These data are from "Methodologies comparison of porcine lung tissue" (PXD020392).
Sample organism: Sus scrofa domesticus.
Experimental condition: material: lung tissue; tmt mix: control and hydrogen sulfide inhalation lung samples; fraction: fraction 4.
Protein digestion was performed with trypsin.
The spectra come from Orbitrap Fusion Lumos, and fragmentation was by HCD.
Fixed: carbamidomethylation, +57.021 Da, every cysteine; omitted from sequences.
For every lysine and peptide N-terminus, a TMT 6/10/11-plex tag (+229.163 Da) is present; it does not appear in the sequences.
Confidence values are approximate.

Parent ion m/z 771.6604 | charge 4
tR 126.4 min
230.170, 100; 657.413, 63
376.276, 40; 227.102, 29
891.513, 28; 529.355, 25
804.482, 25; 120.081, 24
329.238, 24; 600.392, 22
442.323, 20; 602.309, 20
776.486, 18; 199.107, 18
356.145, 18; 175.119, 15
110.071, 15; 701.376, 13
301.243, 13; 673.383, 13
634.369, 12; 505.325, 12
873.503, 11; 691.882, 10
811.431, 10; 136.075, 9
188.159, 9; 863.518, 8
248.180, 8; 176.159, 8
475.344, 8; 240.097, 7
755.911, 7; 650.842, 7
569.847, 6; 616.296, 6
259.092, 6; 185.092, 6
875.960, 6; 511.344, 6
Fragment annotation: 376.276 y1, 505.325 y4(2+), 569.847 y5(2+), 634.369 y6(2+), 691.882 y7(2+), 755.911 y8(2+), 329.238 b1, 442.323 b2, 529.355 b3, 600.392 b4, 657.413 b5, 804.482 b6, 891.513 b7, 811.431 y9-NH3(2+), 511.344 b3-H2O, 873.503 b7-H2O, 301.243 a1, 776.486 a6, 863.518 a7, 185.092 int. SP, 199.107 int. PE-CO, 227.102 int. PE, 259.092 int. EE, 356.145 int. PEE, 120.081 Imm-F, 230.170 cleaved tag
Proposed peptide: VLSAGFSPEEAQQQDEEFEKK
Estimated confidence: confident
Alternatives: n/a
Mods: only the fixed ones; Chemical formula: C128[13C]12H218N29[15N]3O45; Calculated monoisotopic mass: 3082.6067 Da; Precursor error: +1.9 ppm; Intensity explained: 80%; Backbone bonds with an ion: 13 of 20; Precursor neutral mass: 3082.612 Da; Order taken from the database: P8-Q13, F18-K20